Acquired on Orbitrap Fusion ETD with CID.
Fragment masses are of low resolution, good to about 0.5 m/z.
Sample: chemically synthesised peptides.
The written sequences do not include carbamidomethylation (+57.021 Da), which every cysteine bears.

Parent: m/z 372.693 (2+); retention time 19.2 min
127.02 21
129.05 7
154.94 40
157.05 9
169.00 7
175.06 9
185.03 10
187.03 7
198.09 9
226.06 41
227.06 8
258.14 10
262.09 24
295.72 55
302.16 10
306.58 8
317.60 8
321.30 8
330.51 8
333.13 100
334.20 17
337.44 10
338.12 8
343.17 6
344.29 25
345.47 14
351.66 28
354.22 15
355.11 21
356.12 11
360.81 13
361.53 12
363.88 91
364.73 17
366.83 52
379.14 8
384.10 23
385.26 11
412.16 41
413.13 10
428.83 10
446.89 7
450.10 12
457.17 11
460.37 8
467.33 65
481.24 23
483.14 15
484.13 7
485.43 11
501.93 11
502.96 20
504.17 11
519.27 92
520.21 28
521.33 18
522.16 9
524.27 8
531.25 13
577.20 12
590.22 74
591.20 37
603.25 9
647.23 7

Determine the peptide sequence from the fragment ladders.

Precursor record: m/z 372.693 | charge 2+ | neutral mass 743.371 Da.

y series from the C-terminal end, starting value H2O + H+ (19.018):
y1 175.06: +156.04 = R
y2 262.09: +87.03 = S
y3 333.13: +71.04 = A
y4 519.27: +186.14 = W
y5 590.22: +70.95 = A
Step from the last y ion to MH+: 154.16 = a gap that fits G + P (order open)

b ladder, starting at 1.007 for a proton, read from the N-terminus:
b2 154.94: +153.93 = a gap that fits G + P (order open)
b3 226.06: +71.12 = A
b4 412.16: +186.10 = W
b5 483.14: +70.98 = A
How far from the last b ion to MH+ minus water? 243.23 = a gap that fits D + K/Q, or E + N, or G + W, or R + S (order open)

So far the sequence reads {153.93}AWASR, with masses in place of the unread parts.

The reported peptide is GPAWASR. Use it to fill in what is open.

GP accounts for the 153.93 gap (calc. 154.074).
Whole peptide: calculated 743.371 Da, measured 743.371.

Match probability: 0.99
What each peak is: 333.13 -> y3 | 519.27 -> y4 | 363.88 -> precursor-H2O 2+ | 590.22 -> y5 | 295.72 -> y5 2+ | 412.16 -> b4 | 226.06 -> b3 | 154.94 -> b2 | 591.20 -> y5 isotope | 520.21 -> y4 isotope | 344.29 -> y6 2+ | 262.09 -> y2 | 127.02 -> a2 | 483.14 -> b5 | 413.13 -> b4 isotope | 198.09 -> a3 | 157.05 -> y1-H2O | 175.06 -> y1